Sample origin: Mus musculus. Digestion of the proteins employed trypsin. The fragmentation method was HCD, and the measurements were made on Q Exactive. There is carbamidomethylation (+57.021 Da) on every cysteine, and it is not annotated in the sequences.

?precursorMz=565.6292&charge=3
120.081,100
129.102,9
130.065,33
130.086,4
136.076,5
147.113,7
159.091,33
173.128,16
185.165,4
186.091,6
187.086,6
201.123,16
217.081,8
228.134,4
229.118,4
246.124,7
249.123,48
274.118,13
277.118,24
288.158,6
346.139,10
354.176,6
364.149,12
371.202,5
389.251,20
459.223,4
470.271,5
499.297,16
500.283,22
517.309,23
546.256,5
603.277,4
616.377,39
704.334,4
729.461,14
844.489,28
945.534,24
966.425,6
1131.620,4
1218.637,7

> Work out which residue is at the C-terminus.
Lysine (K).

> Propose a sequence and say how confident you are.
FESLSWTDLVQK(+114.04)K
Confidence in the match: 0.99
Other contenders: none found

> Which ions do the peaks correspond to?
y1 147.113, y2 389.251, y3 517.309, y4 616.377, y5 729.461, y6 844.489, y7 945.534, y8 1131.620, y9 1218.637, b2 277.118, b3 364.149, b8 966.425, y1-H2O 129.102, y1-NH3 130.086, y3-H2O 499.297, y3-NH3 500.283, b3-H2O 346.139, b4-H2O 459.223, b5-H2O 546.256, a2 249.123, int. SL-CO 173.128, int. SL 201.123, int. ES 217.081, int. VQ 228.134, int. DL 229.118, int. SW-CO 246.124, int. SW 274.118, int. SLS 288.158, int. QK(+114.04) 371.202, int. VQK(+114.04) 470.271, F immonium 120.081, W immonium 159.091

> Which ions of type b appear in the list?
b2, b3 and b8.

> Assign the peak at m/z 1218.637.
m/z 1218.637 is due to y9, that is, the last 9 residues (SWTDLVQKK), charge 1+.

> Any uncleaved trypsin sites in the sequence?
No missed cleavages.

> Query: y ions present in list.
y1, y2, y3, y4, y5, y6, y7, y8 and y9.